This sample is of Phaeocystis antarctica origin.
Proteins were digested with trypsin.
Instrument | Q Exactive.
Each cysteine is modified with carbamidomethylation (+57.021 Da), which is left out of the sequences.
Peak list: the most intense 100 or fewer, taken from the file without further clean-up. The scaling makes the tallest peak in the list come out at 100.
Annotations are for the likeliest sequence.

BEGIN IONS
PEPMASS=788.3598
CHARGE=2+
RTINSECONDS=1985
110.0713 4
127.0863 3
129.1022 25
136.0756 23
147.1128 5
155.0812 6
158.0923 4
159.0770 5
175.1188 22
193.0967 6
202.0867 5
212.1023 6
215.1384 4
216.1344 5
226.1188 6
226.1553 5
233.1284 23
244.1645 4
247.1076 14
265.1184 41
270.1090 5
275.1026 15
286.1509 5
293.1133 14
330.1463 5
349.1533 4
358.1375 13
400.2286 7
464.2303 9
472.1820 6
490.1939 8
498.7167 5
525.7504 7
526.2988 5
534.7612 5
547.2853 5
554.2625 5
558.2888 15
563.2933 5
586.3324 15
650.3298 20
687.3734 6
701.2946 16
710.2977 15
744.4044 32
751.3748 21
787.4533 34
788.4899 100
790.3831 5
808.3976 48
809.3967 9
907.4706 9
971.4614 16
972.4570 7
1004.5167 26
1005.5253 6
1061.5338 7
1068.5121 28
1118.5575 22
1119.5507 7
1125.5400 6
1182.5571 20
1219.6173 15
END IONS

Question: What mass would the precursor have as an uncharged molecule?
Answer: The value is 1574.705 Da, the product of (m/z − 1.00728) and 2.

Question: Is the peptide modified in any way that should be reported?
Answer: Yes. Modification list: oxidation on M13.

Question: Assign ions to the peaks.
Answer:
175.1188  y1 +R
464.2303  y4 +AM[+15.9949]A
563.2933  y5 +V
650.3298  y6 +S
751.3748  y7 +T
808.3976  y8 +G
971.4614  y9 +Y
1068.5121  y10 +P
534.7612  y10 2+
1125.5400  y11 +G
1182.5571  y12 +G
293.1133  b2 +EY
158.0923  y1-NH3
400.2286  y4-CH4SO
586.3324  y6-CH4SO
687.3734  y7-CH4SO
744.4044  y8-CH4SO
790.3831  y8-H2O
1004.5167  y10-CH4SO
525.7504  y10-H2O 2+
1061.5338  y11-CH4SO
554.2625  y11-H2O 2+
1118.5575  y12-CH4SO
275.1026  b2-H2O
490.1939  b5-H2O
265.1184  a2
127.0863  int GP-CO
155.0812  int GP
159.0770  int TG
212.1023  int GGP
136.0756  imm Y
809.3967  y8 isotope
972.4570  y9 isotope
1005.5253  y10-CH4SO isotope

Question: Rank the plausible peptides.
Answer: EYTGGPYGTSVAM[+15.9949]AR
Estimated confidence: very high, 99%

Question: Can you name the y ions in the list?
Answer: y1, y4, y5, y6, y7, y8, y9, y10, y11 and y12.

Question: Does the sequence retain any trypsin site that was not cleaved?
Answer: Missed sites: 0.

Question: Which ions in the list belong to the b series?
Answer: b2.